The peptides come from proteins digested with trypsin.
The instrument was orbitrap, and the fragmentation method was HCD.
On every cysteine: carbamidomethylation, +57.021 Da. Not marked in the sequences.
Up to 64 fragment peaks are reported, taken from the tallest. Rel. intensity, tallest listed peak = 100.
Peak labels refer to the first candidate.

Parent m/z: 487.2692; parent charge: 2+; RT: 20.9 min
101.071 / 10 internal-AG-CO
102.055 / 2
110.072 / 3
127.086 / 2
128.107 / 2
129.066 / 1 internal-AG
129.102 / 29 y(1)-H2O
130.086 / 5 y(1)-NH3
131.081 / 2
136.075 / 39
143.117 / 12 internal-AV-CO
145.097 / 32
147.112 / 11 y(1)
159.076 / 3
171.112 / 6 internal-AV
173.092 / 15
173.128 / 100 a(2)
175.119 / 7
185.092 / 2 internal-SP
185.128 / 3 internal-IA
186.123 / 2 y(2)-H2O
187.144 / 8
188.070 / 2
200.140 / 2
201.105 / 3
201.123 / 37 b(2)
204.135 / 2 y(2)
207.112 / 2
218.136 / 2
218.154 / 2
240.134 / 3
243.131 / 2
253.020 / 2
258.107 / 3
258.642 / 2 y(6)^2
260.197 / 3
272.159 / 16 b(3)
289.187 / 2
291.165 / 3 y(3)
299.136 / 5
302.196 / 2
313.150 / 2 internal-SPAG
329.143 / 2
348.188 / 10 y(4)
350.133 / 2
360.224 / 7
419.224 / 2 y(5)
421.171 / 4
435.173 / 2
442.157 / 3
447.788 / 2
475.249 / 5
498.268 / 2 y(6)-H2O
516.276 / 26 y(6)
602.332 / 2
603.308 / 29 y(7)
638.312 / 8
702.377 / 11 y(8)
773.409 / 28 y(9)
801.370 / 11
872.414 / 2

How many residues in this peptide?
Residue count: 11.

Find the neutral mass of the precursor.
The expression (m/z − 1.00728) × 2 evaluates to 972.524 Da.

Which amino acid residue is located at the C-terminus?
K, that is, lysine.

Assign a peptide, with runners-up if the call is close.
SIAVSPAGSGK
Certainty: 99%
Probable second peptide in the scan: TAYYDAAAK/2 at m/z 487.24, with b(2) 173.09, y(3) 289.19, y(4) 360.22, y(5) 475.25, y(6) 638.31, y(7) 801.37, y(8) 872.41